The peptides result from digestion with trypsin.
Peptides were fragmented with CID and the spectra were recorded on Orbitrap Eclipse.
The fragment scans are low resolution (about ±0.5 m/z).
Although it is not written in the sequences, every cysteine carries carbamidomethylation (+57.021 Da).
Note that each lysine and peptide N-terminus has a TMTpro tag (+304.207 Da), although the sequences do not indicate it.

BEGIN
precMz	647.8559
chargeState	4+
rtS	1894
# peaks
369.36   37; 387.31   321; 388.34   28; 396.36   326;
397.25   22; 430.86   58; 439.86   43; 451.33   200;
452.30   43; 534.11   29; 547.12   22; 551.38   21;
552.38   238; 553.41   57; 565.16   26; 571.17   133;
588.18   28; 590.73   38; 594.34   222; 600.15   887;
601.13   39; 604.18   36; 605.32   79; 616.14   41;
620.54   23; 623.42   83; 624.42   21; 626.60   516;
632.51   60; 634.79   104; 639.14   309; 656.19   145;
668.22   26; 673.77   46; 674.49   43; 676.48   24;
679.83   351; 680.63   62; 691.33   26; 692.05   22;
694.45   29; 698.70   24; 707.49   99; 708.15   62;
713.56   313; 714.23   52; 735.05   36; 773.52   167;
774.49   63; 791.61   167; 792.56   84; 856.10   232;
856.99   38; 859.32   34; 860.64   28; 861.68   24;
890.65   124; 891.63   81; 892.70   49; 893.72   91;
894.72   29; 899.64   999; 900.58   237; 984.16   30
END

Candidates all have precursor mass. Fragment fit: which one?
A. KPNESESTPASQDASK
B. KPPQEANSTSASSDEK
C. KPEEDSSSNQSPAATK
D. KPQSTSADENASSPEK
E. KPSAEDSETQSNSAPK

KPEEDSSSNQSPAATK, option C. Count of matched b and y ions: 4 for A, 4 for B, 14 for C, 3 for D and 3 for E.

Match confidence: very high
Labelled peaks:
  396.36 y5^2+
  451.33 y1
  452.30 y1 iso1
  552.38 y2
  553.41 y2 iso1
  623.42 y3
  624.42 y3 iso1
  676.48 y4-18
  694.45 y4
  773.52 y5-18
  791.61 y5
  792.56 y5 iso1
  856.10 b10^2+
  890.65 b11-18^2+
  899.64 b11^2+